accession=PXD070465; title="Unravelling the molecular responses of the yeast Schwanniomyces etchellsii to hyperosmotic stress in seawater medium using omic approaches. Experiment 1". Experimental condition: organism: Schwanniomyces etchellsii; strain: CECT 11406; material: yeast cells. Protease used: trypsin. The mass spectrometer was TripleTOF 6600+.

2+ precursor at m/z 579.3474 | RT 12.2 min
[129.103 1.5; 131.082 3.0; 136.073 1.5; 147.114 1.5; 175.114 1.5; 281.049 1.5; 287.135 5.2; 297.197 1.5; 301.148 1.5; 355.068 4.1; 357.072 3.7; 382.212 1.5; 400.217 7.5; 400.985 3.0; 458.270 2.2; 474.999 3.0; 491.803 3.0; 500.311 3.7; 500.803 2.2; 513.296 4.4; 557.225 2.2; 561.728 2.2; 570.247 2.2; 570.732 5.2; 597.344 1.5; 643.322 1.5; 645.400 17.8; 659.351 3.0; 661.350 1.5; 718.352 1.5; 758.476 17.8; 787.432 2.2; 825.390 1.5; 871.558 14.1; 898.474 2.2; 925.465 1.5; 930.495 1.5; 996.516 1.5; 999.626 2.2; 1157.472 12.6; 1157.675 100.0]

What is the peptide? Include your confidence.
1. SAQLIGEAIKK, 0.99

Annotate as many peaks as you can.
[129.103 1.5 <y_1-H2O>; 131.082 3.0 <a_2>; 136.073 1.5 <?>; 147.114 1.5 <y_1>; 175.114 1.5 <?>; 281.049 1.5 <?>; 287.135 5.2 <b_3>; 297.197 1.5 <?>; 301.148 1.5 <?>; 355.068 4.1 <?>; 357.072 3.7 <?>; 382.212 1.5 <b_4-H2O>; 400.217 7.5 <b_4>; 400.985 3.0 <?>; 458.270 2.2 <?>; 474.999 3.0 <?>; 491.803 3.0 <y_9-NH3^2>; 500.311 3.7 <y_9^2>; 500.803 2.2 <?>; 513.296 4.4 <b_5>; 557.225 2.2 <?>; 561.728 2.2 <?>; 570.247 2.2 <?>; 570.732 5.2 <?>; 597.344 1.5 <?>; 643.322 1.5 <?>; 645.400 17.8 <y_6>; 659.351 3.0 <?>; 661.350 1.5 <?>; 718.352 1.5 <?>; 758.476 17.8 <y_7>; 787.432 2.2 <?>; 825.390 1.5 <?>; 871.558 14.1 <y_8>; 898.474 2.2 <?>; 925.465 1.5 <?>; 930.495 1.5 <?>; 996.516 1.5 <?>; 999.626 2.2 <y_9>; 1157.472 12.6 <?>; 1157.675 100.0 <?>]

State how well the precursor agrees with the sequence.
By calculation the m/z is 579.3481, which means an error of -1.1 ppm.

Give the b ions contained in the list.
b3, b4 and b5.

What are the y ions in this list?
y1, y6, y7, y8 and y9.